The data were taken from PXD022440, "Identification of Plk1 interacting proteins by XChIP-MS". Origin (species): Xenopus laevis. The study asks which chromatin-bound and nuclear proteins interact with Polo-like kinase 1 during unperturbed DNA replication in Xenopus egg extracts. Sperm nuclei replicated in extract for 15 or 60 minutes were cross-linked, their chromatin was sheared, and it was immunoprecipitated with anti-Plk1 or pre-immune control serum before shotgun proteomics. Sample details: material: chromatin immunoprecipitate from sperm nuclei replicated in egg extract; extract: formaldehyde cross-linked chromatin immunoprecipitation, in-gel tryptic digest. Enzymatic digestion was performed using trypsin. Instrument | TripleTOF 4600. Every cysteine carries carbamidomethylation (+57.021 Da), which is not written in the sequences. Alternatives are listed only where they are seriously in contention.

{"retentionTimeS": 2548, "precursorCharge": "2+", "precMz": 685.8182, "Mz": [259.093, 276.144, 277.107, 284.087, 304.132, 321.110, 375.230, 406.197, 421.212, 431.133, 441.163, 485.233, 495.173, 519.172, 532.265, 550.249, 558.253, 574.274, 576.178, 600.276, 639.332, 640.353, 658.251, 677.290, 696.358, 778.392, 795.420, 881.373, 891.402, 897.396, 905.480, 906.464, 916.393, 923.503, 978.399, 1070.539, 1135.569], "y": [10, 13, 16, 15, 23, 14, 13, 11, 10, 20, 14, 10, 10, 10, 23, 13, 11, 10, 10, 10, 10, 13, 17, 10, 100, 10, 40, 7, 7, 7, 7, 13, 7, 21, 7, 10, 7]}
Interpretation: GNEM(ox)QVGTYVEK
Confidence: confident, 99%
Lower-ranked matches: -
PTMs: oxidation on M4
Share of listed intensity explained: 48%
Protein: NADH-ubiquinone oxidoreductase 75 kDa subunit, mitochondrial (ndufs1.L, A0A8J0TIW2)
Taxon: Xenopus laevis
Neutral mass: 1369.622 Da
Fragment assignments:
| m/z | ion |
|---|---|
| 696.358 | y6 |
| 795.420 | y7 |
| 658.251 | b6-17 |
| 284.087 | b3-17 |
| 375.230 | y3 |
| 906.464 | y8-17 |
| 600.276 | y10^2 |
| 639.332 | y5 |
| 677.290 | precursor-17^2 |
| 778.392 | y7-17 |
| 1070.539 | y9 |
| 905.480 | y8-18 |
| 978.399 | b9-18 |
| 1135.569 | y10-64 |